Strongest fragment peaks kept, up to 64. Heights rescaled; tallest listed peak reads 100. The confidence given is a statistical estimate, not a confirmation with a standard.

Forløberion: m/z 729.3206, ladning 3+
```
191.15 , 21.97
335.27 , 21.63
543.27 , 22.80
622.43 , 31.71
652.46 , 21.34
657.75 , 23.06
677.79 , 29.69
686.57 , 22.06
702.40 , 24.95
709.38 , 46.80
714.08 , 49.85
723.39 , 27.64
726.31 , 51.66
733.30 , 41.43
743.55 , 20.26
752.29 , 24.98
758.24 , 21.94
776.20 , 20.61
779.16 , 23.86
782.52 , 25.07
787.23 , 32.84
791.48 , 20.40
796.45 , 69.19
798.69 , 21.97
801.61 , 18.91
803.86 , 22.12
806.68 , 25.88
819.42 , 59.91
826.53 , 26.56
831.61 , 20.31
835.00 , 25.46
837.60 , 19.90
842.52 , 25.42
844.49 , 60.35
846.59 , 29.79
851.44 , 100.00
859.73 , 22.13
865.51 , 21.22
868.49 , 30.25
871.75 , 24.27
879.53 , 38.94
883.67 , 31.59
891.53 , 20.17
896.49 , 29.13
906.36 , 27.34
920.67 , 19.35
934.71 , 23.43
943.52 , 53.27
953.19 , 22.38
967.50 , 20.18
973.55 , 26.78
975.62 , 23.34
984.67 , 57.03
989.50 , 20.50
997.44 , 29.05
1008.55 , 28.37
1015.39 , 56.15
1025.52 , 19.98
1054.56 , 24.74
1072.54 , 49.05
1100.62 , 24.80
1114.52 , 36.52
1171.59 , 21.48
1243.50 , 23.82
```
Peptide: SMSSMKESFVEM(+15.99)SSTSVMGK
Conf.: 99%
Lower-ranked matches: none
Molecular formula: C88H148N22O34S4
Intensity explained: 33%
Bonds covered: 9 of 19
Species: Pogona vitticeps
Observed mass: 2184.940 Da
Residues whose order the peaks leave open: S1-M2, S3-K6, E7-S8, S14-V17, M18-K20
Marked peaks: 796.45 (y8+), 984.67 (y18++), 1015.39 (b9+), 943.52 (y9+), 1072.54 (y10+), 709.38 (y7+), 1114.52 (b10+), 622.43 (y6+ or b11++), 868.49 (b8+), 997.44 (b9-H2O+), 723.39 (precursor-H2O+++), 1054.56 (y10-H2O+), 1243.50 (b11+), 975.62 (y18-H2O++), 191.15 (a2+), 335.27 (y3+), 1171.59 (y11+), 652.46 (b6+)

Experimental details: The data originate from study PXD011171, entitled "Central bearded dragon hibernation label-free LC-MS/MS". The sample derives from Pogona vitticeps. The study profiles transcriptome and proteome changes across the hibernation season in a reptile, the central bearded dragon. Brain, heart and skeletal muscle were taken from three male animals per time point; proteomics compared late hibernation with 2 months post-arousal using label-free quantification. The protease here was trypsin. Measurements were performed with Orbitrap Fusion Lumos as the instrument. Fragment tolerance: 0.5 m/z.